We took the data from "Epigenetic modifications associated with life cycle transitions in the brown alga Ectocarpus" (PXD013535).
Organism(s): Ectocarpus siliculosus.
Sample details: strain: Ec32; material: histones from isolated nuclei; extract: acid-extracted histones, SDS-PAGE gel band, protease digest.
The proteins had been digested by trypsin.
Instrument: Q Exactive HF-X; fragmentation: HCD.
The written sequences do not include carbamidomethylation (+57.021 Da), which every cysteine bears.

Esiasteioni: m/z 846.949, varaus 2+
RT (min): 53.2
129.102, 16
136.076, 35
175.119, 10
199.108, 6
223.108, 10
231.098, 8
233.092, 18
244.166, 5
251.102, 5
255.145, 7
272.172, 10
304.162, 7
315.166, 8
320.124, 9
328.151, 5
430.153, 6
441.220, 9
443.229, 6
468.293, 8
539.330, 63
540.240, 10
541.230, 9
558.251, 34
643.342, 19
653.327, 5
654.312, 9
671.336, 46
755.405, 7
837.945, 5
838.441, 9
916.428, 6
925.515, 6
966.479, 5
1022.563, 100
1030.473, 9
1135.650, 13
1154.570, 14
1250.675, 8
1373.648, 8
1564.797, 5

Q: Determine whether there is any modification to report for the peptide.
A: The answer is no.

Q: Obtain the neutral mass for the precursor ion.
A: By the relation M = (m/z − 1.00728) × 2, M is 1691.883 Da.

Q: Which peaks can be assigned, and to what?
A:
175.119 → y(1)
272.172 → y(2)
468.293 → y(4)
539.330 → y(5)
755.405 → y(7)
925.515 → y(9)
1022.563 → y(10)
1135.650 → y(11)
1250.675 → y(12)
1564.797 → y(15)
315.166 → b(3)
443.229 → b(4)
558.251 → b(5)
671.336 → b(6)
1154.570 → b(11)
255.145 → y(2)-NH3
540.240 → b(5)-H2O
541.230 → b(5)-NH3
653.327 → b(6)-H2O
654.312 → b(6)-NH3
643.342 → a(6)
837.945 → prec-H2O^2
838.441 → prec-NH3^2

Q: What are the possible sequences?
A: KGEQDIPGLTDAPVPR
P(correct): 0.99
Competing matches: n/a
Probable second peptide in the scan: YSSPTETETAVTELNNTM[Oxidation]LHER (3+), giving b(2) 251.102, y(2) 304.162, y(3) 441.220, y(7) 916.428, y(8) 1030.473, y(11) 1373.648